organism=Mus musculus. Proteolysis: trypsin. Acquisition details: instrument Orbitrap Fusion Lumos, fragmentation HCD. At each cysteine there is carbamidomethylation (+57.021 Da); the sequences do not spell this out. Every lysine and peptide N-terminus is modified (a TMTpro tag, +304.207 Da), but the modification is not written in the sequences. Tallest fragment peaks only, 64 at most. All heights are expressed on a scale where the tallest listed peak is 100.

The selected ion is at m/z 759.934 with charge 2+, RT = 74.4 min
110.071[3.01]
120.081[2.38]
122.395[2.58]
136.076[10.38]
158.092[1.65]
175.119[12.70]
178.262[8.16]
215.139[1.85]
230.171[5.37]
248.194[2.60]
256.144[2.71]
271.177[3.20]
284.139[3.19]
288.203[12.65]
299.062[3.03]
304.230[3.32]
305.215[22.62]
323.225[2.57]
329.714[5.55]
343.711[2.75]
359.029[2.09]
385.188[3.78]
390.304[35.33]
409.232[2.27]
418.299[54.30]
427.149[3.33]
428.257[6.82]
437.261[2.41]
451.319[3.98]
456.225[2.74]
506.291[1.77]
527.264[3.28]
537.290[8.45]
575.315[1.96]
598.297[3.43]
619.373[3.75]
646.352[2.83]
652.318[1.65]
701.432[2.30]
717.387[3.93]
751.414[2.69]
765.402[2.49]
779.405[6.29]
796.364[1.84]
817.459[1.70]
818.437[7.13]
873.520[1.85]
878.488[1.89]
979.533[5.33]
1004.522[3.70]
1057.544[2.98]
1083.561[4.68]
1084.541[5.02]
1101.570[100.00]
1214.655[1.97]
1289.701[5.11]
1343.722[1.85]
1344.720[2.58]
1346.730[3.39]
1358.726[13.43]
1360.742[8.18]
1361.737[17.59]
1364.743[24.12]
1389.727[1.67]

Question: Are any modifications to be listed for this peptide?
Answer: No, none to report.

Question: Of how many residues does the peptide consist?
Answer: It has 11 residues.

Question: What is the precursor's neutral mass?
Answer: 1517.853 Da = 2 × (m/z − 1.00728).

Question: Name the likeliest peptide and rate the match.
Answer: IPWTAAASELR, probability 99%

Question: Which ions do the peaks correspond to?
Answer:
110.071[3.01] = ?
120.081[2.38] = ?
122.395[2.58] = ?
136.076[10.38] = ?
158.092[1.65] = y1-NH3+
175.119[12.70] = y1+
178.262[8.16] = ?
215.139[1.85] = ?
230.171[5.37] = ?
248.194[2.60] = ?
256.144[2.71] = int. PW-CO
271.177[3.20] = y2-NH3+
284.139[3.19] = int. PW
288.203[12.65] = y2+
299.062[3.03] = ?
304.230[3.32] = ?
305.215[22.62] = intact tag
323.225[2.57] = ?
329.714[5.55] = ?
343.711[2.75] = ?
359.029[2.09] = ?
385.188[3.78] = int. PWT
390.304[35.33] = a1+
409.232[2.27] = ?
418.299[54.30] = b1+
427.149[3.33] = ?
428.257[6.82] = ?
437.261[2.41] = ?
451.319[3.98] = ?
456.225[2.74] = int. PWTA
506.291[1.77] = ?
527.264[3.28] = int. PWTAA
537.290[8.45] = ?
575.315[1.96] = y5+
598.297[3.43] = int. PWTAAA
619.373[3.75] = ?
646.352[2.83] = y6+
652.318[1.65] = ?
701.432[2.30] = b3+
717.387[3.93] = y7+
751.414[2.69] = precursor-NH3++
765.402[2.49] = ?
779.405[6.29] = ?
796.364[1.84] = ?
817.459[1.70] = ?
818.437[7.13] = y8+
873.520[1.85] = b5+
878.488[1.89] = ?
979.533[5.33] = ?
1004.522[3.70] = y9+
1057.544[2.98] = ?
1083.561[4.68] = y10-H2O+
1084.541[5.02] = y10-NH3+
1101.570[100.00] = y10+
1214.655[1.97] = ?
1289.701[5.11] = ?
1343.722[1.85] = ?
1344.720[2.58] = ?
1346.730[3.39] = ?
1358.726[13.43] = ?
1360.742[8.18] = ?
1361.737[17.59] = ?
1364.743[24.12] = ?
1389.727[1.67] = ?

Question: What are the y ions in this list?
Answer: y1, y2, y5, y6, y7, y8, y9 and y10.

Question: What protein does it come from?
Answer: SRA stem-loop-interacting RNA-binding protein, mitochondrial (Slirp, Q9D8T7), residues 26 to 36.